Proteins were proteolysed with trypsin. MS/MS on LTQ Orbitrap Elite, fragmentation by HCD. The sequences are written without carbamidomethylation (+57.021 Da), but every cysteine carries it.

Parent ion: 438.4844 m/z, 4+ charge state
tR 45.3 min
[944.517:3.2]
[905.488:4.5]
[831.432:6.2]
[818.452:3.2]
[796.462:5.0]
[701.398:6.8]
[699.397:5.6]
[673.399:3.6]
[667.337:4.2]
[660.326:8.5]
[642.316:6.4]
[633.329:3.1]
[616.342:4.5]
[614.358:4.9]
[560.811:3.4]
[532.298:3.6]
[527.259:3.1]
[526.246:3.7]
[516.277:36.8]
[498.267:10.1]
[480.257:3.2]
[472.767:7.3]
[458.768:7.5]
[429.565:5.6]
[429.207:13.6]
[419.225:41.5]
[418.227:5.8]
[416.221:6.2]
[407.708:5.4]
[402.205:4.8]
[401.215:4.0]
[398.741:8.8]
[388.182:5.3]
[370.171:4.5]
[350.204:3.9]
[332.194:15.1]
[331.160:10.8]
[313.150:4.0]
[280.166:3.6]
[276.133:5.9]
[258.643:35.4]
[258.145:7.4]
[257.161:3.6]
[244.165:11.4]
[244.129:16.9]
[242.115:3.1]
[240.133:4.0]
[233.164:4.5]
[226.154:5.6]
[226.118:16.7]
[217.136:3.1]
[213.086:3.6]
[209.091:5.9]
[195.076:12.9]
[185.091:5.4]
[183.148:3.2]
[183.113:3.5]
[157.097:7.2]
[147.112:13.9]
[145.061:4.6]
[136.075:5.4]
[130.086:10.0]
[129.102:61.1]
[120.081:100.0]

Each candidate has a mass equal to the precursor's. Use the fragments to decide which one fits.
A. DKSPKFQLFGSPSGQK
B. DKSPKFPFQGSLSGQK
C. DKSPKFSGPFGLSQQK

Pick A, DKSPKFQLFGSPSGQK. Ion matches (b and y): 13 for A, 6 for B and 4 for C.

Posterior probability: 0.99
Peak annotations:
120.081,F immonium
129.102,y1-H2O
130.086,y1-NH3
145.061,GS internal
147.112,y1
157.097,SP-CO internal
185.091,SP internal
226.118,b2-H2O
226.154,PK internal
242.115,GSP internal
244.129,b2
257.161,y2-H2O
258.145,y2-NH3
258.643,y5 2+
276.133,FQ internal
313.150,b3-H2O
331.160,b3
332.194,y3
370.171,PSGQ internal
401.215,y4-H2O
402.205,y4-NH3
407.708,b7-NH3 2+
416.221,b7 2+
419.225,y4
472.767,b8 2+
498.267,y5-H2O
516.277,y5
642.316,y7-H2O
660.326,y7
818.452,y15 2+
831.432,b7
944.517,b8